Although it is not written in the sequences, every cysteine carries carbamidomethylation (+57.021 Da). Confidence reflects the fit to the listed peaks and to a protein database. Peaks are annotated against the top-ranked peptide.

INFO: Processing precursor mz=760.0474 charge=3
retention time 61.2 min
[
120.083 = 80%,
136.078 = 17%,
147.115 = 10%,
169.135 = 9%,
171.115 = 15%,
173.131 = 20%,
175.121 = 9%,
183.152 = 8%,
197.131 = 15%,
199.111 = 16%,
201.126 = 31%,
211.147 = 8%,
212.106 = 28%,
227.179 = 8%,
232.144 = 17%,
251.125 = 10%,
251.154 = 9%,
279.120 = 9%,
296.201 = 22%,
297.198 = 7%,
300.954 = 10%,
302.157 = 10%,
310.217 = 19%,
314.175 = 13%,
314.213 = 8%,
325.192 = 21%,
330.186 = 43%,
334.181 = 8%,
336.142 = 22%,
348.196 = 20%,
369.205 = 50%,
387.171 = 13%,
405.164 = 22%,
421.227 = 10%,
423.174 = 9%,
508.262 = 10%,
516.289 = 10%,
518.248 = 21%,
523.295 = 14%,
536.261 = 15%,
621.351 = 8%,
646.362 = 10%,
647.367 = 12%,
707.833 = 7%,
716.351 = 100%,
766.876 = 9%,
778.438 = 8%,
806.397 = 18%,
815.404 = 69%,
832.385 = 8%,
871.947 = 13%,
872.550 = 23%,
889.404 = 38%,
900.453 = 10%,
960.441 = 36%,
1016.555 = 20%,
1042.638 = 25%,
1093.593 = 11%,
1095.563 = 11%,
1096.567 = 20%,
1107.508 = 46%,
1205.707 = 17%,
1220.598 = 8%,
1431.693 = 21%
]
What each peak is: no ion series assigned
Rank 1: not identified
Observed mass: 2277.120 Da

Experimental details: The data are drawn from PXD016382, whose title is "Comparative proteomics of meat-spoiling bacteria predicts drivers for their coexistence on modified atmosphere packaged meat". The sample: material: bacterial cells; medium: meat simulation medium; time: exponential growth phase. Enzymatic digestion was performed using trypsin. Fragmentation by HCD; spectra measured on Q Exactive HF-X.